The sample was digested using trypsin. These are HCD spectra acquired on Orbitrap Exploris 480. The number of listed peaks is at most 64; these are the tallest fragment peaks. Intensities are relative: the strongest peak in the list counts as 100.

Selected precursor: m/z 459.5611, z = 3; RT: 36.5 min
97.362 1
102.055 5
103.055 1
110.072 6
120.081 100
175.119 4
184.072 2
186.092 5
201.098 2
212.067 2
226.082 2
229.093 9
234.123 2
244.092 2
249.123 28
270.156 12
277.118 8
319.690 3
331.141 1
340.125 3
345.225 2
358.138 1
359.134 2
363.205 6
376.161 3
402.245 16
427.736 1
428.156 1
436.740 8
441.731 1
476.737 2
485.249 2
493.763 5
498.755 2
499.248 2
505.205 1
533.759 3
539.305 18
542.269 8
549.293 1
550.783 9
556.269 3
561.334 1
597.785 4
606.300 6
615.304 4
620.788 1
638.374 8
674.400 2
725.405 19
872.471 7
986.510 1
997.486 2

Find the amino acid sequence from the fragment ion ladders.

Given a precursor m/z of 459.5611 and a charge of 3+, the neutral mass equals 1375.661 Da.

From the C-terminus, the y series, with water plus one proton (19.018) as its origin:
y1 175.119: +156.101 = R
y3 345.225: +170.106 = a gap that fits A + V, or G + L/I (order open)
y4 402.245: +57.020 = G
y5 539.305: +137.060 = H
y6 638.374: +99.069 = V
y7 725.405: +87.031 = S
y8 872.471: +147.066 = F
y9 986.510: +114.039 = N
Spacing between the final y ion and MH+: 390.16 = a gap, left open

b ions read from the N-terminal end; the starting point is a proton (1.007):
b2 277.118: +276.111 = a gap that fits E + F (order open)
b4 505.205: +228.087 = a gap that fits M + P, or N + N (order open)

The complement of y 986.510 lies 114.05 from b 277.118: N

These singly charged ions give only part of the sequence: [276.111]NNFSVHG[170.106]R.

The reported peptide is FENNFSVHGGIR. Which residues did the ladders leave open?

FE accounts for the 276.111 gap (calc. 276.111).
GI accounts for the 170.106 gap (calc. 170.106).
Peptide mass: 1375.663 Da (calculated).

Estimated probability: 99%
Explained peaks: 175.119 is y1; 345.225 is y3; 402.245 is y4; 539.305 is y5; 270.156 is y5(2+); 638.374 is y6; 319.690 is y6(2+); 725.405 is y7; 363.205 is y7(2+); 872.471 is y8; 436.740 is y8(2+); 986.510 is y9; 493.763 is y9(2+); 550.783 is y10(2+); 615.304 is y11(2+); 277.118 is b2; 505.205 is b4; 427.736 is y8-18(2+); 485.249 is y9-17(2+); 542.269 is y10-17(2+); 606.300 is y11-18(2+); 249.123 is a2; 201.098 is int(NN-28); 226.082 is int(EN-18); 229.093 is int(NN); 244.092 is int(EN); 340.125 is int(ENN-18); 358.138 is int(ENN); 376.161 is int(NNF); 102.055 is imm. E; 110.072 is imm. H; 120.081 is imm. F